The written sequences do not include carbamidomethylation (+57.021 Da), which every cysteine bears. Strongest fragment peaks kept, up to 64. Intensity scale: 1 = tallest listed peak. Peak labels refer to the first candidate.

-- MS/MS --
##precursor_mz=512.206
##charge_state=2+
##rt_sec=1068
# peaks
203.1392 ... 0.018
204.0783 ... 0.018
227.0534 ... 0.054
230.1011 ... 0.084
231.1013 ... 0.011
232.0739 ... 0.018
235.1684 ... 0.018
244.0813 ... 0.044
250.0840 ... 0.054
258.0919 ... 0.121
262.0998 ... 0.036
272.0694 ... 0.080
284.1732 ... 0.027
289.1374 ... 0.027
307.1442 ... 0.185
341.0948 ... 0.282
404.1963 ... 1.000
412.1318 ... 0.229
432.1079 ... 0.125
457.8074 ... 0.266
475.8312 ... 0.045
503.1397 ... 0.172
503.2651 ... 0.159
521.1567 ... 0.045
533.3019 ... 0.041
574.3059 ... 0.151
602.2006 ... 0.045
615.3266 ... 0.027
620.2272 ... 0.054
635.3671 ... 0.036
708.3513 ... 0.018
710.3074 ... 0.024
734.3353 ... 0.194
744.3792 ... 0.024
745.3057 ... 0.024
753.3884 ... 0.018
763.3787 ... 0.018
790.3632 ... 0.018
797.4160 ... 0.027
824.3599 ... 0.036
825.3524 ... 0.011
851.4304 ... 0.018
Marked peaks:
307.1442,y2
404.1963,y3
503.2651,y4
574.3059,y5
734.3353,y6
521.1567,b4
620.2272,b5
272.0694,b2-H2O
432.1079,b3-H2O
503.1397,b4-H2O
602.2006,b5-H2O
232.0739,int. CA
258.0919,int. PC
Hits:
1) ECCAVPCK (firm)
Modifications: only the fixed ones
Chemical formula: C39H66N12O14S3
Theoretical neutral mass: 1022.3984 Da
Explained intensity: 60%
Stretches of unproven order: E1-C2, C7-K8

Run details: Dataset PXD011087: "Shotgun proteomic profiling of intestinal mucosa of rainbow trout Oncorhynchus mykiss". The sample under study is from Oncorhynchus mykiss. Sample conditions: material: posterior intestinal mucosa; treatment: mock exposure (sterile tryptic soya broth); time: 3 days post exposure; extract: FASP tryptic digest. The protein sample was treated with trypsin for digestion. Instrument of acquisition: TripleTOF 5600.